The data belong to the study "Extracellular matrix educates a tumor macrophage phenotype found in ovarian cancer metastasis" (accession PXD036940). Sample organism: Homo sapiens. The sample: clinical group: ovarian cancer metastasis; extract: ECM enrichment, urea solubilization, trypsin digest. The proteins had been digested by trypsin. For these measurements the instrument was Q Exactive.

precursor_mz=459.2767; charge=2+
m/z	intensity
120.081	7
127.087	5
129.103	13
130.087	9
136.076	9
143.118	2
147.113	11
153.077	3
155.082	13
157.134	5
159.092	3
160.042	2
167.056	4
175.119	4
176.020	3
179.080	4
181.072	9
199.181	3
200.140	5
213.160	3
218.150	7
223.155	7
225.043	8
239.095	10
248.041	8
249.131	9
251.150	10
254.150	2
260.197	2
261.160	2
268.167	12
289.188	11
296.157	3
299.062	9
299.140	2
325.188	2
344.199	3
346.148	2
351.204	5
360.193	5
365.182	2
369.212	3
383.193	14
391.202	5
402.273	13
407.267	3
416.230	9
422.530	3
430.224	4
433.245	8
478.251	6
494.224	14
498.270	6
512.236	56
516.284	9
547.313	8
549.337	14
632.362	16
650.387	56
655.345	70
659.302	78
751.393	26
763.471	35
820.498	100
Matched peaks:
imm F: 120.081
a2+: 127.087
y1-H2O+: 129.103
y1-NH3+: 130.087
y1+: 147.113
b2+: 155.082
y2-H2O+: 200.140
y2+: 218.150
b3+: 268.167
y3+: 289.188
b4-H2O+: 351.204
b4+: 369.212
y4+: 402.273
TFIA internal: 433.245
b5-H2O+: 498.270
b5+: 516.284
y5+: 549.337
y6+: 650.387
y7+: 763.471
y8+: 820.498
Proposed sequence: PGITFIAAK, probability 99%
PTMs: none
Chemical formula: C44H72N10O11
Calculated mass: 916.5382 Da
Precursor mass error: +0.7 ppm
Share of listed intensity explained: 43%
Bond coverage: 8 of 8
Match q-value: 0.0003
Protein: Cathepsin D (CTSD, P07339)
Taxon: Homo sapiens
Neutral mass: 916.539 Da
Peptide ends: one end was not made by the enzyme
Order not fixed by the main ion series: none